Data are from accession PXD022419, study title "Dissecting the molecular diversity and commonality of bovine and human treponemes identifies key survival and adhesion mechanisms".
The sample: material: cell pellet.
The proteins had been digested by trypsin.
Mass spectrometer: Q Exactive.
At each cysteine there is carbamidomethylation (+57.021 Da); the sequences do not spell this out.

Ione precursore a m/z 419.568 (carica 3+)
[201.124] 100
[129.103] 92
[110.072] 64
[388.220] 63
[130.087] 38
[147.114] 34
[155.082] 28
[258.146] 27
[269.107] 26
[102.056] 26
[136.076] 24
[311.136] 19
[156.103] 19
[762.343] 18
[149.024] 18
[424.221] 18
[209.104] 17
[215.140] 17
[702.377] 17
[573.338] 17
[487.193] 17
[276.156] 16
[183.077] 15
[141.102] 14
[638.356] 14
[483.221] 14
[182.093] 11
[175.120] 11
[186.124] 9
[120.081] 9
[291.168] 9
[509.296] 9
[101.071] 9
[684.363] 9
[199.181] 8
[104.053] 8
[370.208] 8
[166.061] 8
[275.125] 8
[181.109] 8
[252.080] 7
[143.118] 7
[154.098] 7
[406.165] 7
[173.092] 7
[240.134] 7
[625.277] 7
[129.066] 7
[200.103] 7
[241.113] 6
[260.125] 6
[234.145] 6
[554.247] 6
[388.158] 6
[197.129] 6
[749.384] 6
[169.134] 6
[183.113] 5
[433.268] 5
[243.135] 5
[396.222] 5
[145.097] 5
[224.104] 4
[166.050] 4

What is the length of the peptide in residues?
Peptide length = 12 residues.

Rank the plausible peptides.
- QAELLEGKPGSK (prob. 99%)

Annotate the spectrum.
101.071	a1
102.056	imm E
129.103	y1-H2O
130.087	y1-NH3
147.114	y1
182.093	b2-H2O
183.077	b2-NH3
200.103	b2
234.145	y2
291.168	y3
311.136	b3-H2O
370.208	y4-H2O
388.220	y4
424.221	b4-H2O
573.338	y6
684.363	b6
702.377	y7